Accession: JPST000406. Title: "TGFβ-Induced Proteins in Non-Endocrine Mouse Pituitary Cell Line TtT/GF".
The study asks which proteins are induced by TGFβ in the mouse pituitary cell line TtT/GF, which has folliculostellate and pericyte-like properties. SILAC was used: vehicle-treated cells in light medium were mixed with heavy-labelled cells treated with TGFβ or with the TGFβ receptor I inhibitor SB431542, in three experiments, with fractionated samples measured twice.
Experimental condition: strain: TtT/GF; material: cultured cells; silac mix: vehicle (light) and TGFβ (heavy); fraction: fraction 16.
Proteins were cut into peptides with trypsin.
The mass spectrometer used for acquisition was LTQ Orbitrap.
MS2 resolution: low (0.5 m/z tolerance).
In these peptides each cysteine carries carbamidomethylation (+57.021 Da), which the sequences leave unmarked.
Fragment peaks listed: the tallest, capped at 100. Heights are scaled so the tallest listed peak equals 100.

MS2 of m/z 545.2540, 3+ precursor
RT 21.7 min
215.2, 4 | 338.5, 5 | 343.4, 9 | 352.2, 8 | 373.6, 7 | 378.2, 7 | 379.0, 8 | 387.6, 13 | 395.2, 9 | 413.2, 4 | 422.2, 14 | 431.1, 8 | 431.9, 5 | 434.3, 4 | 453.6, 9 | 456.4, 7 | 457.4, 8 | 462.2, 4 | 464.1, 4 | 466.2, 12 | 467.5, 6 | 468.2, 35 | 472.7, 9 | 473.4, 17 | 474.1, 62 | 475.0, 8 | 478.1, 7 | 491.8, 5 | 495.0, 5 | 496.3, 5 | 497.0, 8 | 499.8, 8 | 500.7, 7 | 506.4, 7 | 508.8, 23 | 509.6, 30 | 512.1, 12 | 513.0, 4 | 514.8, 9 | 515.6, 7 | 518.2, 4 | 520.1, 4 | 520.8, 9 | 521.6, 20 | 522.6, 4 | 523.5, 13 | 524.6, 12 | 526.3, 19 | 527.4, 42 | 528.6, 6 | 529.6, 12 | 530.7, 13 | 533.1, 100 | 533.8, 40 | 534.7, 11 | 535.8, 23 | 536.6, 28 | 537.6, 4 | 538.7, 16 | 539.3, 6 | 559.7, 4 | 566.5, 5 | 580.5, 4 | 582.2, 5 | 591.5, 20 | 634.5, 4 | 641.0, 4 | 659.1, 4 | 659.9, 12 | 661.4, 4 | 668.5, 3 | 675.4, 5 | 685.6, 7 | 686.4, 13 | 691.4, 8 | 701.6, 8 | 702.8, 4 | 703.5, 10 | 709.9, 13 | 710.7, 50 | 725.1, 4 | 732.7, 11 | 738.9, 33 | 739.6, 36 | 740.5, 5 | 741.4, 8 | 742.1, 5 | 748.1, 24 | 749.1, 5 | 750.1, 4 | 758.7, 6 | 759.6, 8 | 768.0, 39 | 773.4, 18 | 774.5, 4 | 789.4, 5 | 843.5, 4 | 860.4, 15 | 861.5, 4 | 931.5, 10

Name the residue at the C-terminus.
Lysine, i.e. K.

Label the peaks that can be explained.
{"y12+++": 474.1, "y12++": 710.7, "y13++": 768.0, "y10++": 591.5, "y4": 526.3, "y6": 773.4, "y7": 860.4, "b7++ or y6++": 387.6, "y5": 686.4, "y11++": 659.9, "y8": 931.5, "b6": 703.5, "y3": 395.2, "b2": 215.2}

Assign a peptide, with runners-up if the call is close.
VDTHIHASSCMNQK[Label:13C(6)]
Posterior probability: 0.99
Close rivals: none